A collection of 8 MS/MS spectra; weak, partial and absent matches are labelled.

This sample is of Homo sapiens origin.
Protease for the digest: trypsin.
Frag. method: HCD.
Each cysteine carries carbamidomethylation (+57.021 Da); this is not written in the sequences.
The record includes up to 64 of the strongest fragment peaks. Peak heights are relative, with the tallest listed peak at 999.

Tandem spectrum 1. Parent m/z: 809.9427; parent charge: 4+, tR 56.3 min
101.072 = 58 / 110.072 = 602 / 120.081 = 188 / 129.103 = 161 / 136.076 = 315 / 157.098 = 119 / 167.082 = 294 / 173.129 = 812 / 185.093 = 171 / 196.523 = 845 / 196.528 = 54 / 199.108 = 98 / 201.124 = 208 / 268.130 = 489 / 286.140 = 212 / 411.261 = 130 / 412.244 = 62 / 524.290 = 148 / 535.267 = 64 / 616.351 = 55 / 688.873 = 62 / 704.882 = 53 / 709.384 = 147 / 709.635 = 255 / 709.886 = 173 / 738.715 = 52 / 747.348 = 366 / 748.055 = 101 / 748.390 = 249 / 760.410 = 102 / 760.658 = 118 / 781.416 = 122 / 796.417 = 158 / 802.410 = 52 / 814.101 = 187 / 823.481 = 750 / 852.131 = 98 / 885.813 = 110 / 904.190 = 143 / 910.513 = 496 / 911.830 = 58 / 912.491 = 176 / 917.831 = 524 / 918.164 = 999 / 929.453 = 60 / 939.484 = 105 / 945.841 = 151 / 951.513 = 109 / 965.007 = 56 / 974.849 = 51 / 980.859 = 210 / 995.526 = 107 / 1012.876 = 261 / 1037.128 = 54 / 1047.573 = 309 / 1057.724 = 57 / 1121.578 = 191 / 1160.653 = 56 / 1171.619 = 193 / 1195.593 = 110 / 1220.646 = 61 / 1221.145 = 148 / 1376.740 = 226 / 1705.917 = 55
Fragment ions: y26+++ isotope = 918.164, a2 = 173.129, y8 = 823.481, immonium H = 110.072, y26+++ = 917.831, y9 = 910.513, int PST-H2O = 268.130, y10 = 1047.573, int PS-H2O = 167.082, y29+++ = 1012.876, y21+++ isotope = 748.390, int PST = 286.140, b2 = 201.124, y21++ = 1121.578, immonium F = 120.081, y23+++ = 814.101, int PS = 185.093, int GV-CO = 129.103, y10++ = 524.290, y23++ isotope = 1221.145, int PTLV = 411.261, y15-NH3++ = 781.416, int GV = 157.098, y27+++ = 951.513, y19-H2O++ = 995.526, y21+++ = 748.055, int TP = 199.108, y8++ = 412.244, y23++ = 1220.646, immonium Q = 101.072, y11 = 1160.653, y12++ = 616.351
Proposed sequence: TVPSTPTLVVPHRTDGFAEAIHSPQVAGVPR
Estimated probability: 0.90
Error: +9.7 ppm | Backbone bonds with an ion: 10 of 30

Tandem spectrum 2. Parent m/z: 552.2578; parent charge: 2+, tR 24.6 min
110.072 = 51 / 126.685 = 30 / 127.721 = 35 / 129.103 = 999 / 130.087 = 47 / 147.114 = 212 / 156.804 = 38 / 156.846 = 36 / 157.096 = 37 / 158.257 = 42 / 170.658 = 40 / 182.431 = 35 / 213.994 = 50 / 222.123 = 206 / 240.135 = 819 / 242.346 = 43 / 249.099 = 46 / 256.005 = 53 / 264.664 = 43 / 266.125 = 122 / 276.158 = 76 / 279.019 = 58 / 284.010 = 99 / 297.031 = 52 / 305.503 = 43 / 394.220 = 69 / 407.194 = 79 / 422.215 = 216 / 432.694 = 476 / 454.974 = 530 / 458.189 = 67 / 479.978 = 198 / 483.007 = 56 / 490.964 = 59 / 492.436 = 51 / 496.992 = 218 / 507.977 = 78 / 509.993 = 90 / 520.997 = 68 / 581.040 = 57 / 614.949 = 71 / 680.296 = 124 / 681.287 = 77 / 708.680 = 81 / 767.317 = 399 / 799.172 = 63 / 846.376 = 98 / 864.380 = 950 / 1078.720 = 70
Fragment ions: y1-H2O = 129.103, y8 = 864.380, b2 = 240.135, y8++ = 432.694, y1 = 147.114, b2-H2O = 222.123, y6 = 680.296, y8-H2O = 846.376, y3 = 407.194, y2 = 276.158, int PSGSE = 458.189, y1-NH3 = 130.087
Proposed sequence: [Gln->pyro-Glu]-QKPSGSEMEK
Estimated probability: 0.99
Error: +4.1 ppm | Backbone bonds with an ion: 5 of 9

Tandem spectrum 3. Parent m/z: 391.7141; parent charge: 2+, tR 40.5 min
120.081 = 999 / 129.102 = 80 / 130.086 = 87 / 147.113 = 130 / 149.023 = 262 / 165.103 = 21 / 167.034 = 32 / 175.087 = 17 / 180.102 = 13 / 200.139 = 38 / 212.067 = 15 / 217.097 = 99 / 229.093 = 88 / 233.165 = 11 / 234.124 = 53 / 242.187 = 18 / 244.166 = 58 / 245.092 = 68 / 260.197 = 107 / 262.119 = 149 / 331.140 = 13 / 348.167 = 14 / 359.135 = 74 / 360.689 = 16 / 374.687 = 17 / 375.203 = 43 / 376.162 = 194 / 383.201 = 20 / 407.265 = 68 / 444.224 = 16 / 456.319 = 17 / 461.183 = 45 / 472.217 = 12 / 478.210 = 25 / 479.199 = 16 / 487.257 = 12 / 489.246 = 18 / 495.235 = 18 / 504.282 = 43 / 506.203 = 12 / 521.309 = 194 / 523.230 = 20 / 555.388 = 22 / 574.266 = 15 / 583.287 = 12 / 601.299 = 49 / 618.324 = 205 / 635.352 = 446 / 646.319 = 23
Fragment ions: immonium F = 120.081, y5 = 635.352, y5-NH3 = 618.324, y4 = 521.309, b3 = 376.162, b2 = 262.119, y1 = 147.113, y2 = 260.197, int NN = 229.093, y1-NH3 = 130.086, y1-H2O = 129.102, b3-NH3 = 359.135, y3 = 407.265, b2-NH3 = 245.092, a2 = 234.124, y4-NH3 = 504.282, int NFL = 375.203, precursor-NH3++ = 383.201, b4 = 523.230, int NNFL = 489.246, y2-H2O = 242.187, a4 = 495.235, a3 = 348.167, b4-NH3 = 506.203
Proposed sequence: FNNFLK
Estimated probability: 0.70
Not ruled out: FNNFIK [0.30]
The sequence fits with Ile and with Leu.

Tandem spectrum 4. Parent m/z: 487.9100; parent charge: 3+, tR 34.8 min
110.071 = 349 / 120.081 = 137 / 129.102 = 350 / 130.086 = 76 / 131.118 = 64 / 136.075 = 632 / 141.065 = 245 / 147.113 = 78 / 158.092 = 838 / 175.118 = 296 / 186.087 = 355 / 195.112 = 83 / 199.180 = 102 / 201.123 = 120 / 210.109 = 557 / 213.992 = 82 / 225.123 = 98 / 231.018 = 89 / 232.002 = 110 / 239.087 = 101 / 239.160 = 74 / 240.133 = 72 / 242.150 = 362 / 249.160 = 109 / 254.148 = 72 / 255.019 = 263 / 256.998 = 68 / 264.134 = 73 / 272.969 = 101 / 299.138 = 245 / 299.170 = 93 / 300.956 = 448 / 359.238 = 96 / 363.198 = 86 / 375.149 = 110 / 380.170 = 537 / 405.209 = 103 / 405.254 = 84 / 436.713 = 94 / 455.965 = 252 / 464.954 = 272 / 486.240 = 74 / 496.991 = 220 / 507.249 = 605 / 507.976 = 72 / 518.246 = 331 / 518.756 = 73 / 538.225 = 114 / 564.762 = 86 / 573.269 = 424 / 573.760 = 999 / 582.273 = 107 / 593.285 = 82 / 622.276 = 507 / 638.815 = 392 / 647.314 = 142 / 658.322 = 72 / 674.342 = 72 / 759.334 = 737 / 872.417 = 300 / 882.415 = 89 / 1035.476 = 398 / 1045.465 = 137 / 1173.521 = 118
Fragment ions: y10-NH3++ = 573.760, a2 = 158.092, y7 = 759.334, immonium Y = 136.075, y5 = 507.249, y7++ = 380.170, y6 = 622.276, b5-NH3 = 573.269, y9 = 1035.476, y11++ = 638.815, int LQ = 242.150, b2 = 186.087, immonium H = 110.071, y9++ = 518.246, y8 = 872.417, y1 = 175.118, y10++ = 582.273, int LQY = 405.209, y8++ = 436.713, b3 = 299.170, y3 = 363.198
Proposed sequence: NALQYIHDGSSTR
Estimated probability: 0.90
Error: +5.0 ppm | Backbone bonds with an ion: 9 of 12

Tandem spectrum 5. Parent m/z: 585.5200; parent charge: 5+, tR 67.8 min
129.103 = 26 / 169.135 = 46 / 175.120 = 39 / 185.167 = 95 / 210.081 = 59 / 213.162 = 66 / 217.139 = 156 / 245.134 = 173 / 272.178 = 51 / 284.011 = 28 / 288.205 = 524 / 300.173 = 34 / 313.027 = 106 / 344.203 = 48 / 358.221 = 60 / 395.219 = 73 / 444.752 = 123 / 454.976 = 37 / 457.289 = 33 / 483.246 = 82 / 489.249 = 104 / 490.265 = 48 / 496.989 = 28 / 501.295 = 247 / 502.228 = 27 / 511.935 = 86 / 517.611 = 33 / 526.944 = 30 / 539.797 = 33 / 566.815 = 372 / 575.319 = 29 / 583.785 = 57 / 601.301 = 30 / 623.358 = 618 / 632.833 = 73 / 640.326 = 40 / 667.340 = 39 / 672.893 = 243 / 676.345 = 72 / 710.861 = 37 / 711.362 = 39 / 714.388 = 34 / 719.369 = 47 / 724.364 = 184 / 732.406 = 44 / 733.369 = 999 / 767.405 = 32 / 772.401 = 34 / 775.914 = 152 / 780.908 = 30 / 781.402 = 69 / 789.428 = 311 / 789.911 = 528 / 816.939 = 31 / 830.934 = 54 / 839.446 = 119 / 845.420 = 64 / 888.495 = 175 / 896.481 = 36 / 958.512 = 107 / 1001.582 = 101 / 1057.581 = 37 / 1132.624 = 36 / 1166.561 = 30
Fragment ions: b12++ = 733.369, y11++ = 623.358, b13++ = 789.911, y2 = 288.205, y10++ = 566.815, y7 = 789.428, y9++ = 501.295, y12++ = 672.893, b12-H2O++ = 724.364, y8 = 888.495, int IM = 245.134, int IM-CO = 217.139, y8++ = 444.752, b14++ = 839.446, b12+++ = 489.249, y9 = 1001.582, int IV-CO = 185.167, y7++ = 395.219, b10++ = 632.833, b11++ = 676.345, b13-NH3++ = 781.402, int IV = 213.162, int IML = 358.221, b14-NH3++ = 830.934, a2 = 272.178, int VIM = 344.203, y4 = 490.265, y6 = 732.406, b11-H2O++ = 667.340, y1 = 175.120, y10 = 1132.624, b2 = 300.173, y7-NH3 = 772.401, int IVIM = 457.289, b8++ = 539.797, b13+++ = 526.944, b13-H2O++ = 780.908, b9++ = 575.319
Proposed sequence: WLKELRDHADSNIVIMLVGNKSDLR via the M+1 peak
Estimated probability: 0.80
Not ruled out: WLKELRDHADSN[Deamidated]IVIMLVGNKSDLR [0.05]
The 1 Da shift has two readings: isotope or deamidation.

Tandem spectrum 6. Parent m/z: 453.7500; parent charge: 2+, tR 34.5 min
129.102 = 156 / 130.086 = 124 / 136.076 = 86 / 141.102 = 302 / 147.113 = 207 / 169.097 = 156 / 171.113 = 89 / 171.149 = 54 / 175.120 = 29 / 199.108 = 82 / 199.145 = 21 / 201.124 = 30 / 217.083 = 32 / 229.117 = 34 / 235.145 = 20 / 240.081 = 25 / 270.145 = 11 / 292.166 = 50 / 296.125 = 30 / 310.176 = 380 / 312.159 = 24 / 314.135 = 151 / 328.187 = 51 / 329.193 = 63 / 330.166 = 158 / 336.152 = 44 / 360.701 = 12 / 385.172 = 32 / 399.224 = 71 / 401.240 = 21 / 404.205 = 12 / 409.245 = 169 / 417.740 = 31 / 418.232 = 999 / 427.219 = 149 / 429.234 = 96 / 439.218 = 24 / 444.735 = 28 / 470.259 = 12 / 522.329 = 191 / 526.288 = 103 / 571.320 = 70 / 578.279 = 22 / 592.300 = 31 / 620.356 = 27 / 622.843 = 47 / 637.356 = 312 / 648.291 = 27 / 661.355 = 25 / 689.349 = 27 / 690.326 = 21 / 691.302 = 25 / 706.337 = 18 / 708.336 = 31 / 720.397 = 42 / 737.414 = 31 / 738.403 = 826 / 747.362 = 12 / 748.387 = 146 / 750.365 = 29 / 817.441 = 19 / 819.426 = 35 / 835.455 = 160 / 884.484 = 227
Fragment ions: y7++ = 418.232, y6 = 738.403, y2 = 310.176, y5 = 637.356, a2 = 141.102, y1 = 147.113, y4 = 522.329, y3 = 409.245, y7 = 835.455, int TN[Deamidated]I = 330.166, y1-H2O = 129.102, b2 = 169.097, int PTN[Deamidated] = 314.135, int PTN[Deamidated]I = 427.219, y1-NH3 = 130.086, int PTN[Deamidated]IV = 526.288, int TN[Deamidated]IV = 429.234, int PT-CO = 171.113, immonium Y = 136.076, int PT = 199.108, int N[Deamidated]IV = 328.187, y2-H2O = 292.166, y6-H2O = 720.397, int N[Deamidated]I = 229.117, int TN[Deamidated] = 217.083, b4 = 385.172, int N[Deamidated]I-CO = 201.124, int PTN[Deamidated]-H2O = 296.125, int PTN[Deamidated]IVY = 689.349, y7-H2O = 817.441, y6-H2O++ = 360.701, b3 = 270.145
Proposed sequence: APTN[Deamidated]IVYK
Estimated probability: 0.99
Error: -0.4 ppm | Backbone bonds with an ion: 7 of 7

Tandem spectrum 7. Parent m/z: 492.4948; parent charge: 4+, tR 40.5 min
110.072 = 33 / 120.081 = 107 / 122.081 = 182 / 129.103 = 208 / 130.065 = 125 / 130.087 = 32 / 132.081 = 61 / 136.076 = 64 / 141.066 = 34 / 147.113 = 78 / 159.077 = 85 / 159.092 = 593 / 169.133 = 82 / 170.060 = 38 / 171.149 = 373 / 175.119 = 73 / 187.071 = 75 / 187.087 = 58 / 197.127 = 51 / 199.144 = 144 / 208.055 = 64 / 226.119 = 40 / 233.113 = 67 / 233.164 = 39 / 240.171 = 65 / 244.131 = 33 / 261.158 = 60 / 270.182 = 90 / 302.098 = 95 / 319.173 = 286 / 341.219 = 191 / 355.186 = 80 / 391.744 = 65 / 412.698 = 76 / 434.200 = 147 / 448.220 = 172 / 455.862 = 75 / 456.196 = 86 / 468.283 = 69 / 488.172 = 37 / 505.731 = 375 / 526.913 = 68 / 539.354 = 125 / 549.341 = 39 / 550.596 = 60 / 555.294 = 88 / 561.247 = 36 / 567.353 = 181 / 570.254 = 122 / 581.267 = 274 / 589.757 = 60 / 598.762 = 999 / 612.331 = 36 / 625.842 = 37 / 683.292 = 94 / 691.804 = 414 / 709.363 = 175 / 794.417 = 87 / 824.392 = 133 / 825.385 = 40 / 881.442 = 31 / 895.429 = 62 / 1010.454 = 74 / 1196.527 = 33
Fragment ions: y11++ = 598.762, immonium W = 159.092, y12++ = 691.804, y9++ = 505.731, a2 = 171.149, y3 = 319.173, y5 = 581.267, b6-H2O = 567.353, y6 = 709.363, y8++ = 448.220, y4 = 434.200, b2 = 199.144, y7 = 824.392, y10++ = 570.254, immonium F = 120.081, int GED = 302.098, y12-NH3++ = 683.292, int GE-CO = 159.077, y6++ = 355.186, y7++ = 412.698, int GE = 187.071, y9 = 1010.454, y1 = 175.119, y8 = 895.429, y11-H2O++ = 589.757, y15-H2O++ = 825.385, y10-H2O++ = 561.247, y11 = 1196.527, int DK = 244.131
Proposed sequence: VVTATLWGEDADKFDGSR
Estimated probability: 0.99
Error: +3.5 ppm | Backbone bonds with an ion: 12 of 17

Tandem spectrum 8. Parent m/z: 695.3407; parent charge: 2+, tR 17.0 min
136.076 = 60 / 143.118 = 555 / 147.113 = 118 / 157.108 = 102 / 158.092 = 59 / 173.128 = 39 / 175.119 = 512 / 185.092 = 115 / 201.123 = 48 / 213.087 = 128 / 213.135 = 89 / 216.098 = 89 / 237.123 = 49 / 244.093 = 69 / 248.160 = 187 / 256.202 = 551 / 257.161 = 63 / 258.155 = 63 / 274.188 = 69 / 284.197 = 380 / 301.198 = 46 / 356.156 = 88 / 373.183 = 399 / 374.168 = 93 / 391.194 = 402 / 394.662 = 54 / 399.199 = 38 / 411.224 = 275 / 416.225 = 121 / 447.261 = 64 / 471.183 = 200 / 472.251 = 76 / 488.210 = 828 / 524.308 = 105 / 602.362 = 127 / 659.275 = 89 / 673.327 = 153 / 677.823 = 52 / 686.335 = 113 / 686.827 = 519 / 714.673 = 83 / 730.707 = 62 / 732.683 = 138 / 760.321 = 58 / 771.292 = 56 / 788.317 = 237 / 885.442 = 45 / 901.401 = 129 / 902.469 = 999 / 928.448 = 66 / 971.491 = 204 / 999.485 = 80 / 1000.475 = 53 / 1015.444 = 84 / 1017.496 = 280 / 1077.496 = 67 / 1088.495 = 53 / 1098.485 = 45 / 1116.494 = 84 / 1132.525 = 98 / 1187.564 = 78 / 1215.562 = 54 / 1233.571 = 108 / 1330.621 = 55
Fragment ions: y8 = 902.469, b4 = 488.210, precursor-NH3++ = 686.827, y1 = 175.119, b3 = 373.183, y9 = 1017.496, b7 = 788.317, b4-NH3 = 471.183, b8 = 901.401, y5 = 602.362, precursor-H2O++ = 686.335, y11 = 1233.571, y1-H2O = 157.108, y10 = 1132.525, int NT = 216.098, b6 = 659.275, b3-NH3 = 356.156, b9 = 1015.444, b10 = 1116.494, y9-H2O = 999.485, a11 = 1187.564, y4-NH3 = 472.251, int NE = 244.093, y2 = 274.188, y2-NH3 = 257.161, b2 = 258.155, y1-NH3 = 158.092, a7 = 760.321, b7-NH3 = 771.292, b11 = 1215.562, b7++ = 394.662, y9-NH3 = 1000.475, a10 = 1088.495, int TV = 201.123, y8-NH3 = 885.442, b10-H2O = 1098.485, int TV-CO = 173.128
Proposed sequence: RTDN[Deamidated]GNELNTVR
Estimated probability: 0.99
Error: +1.7 ppm | Backbone bonds with an ion: 10 of 11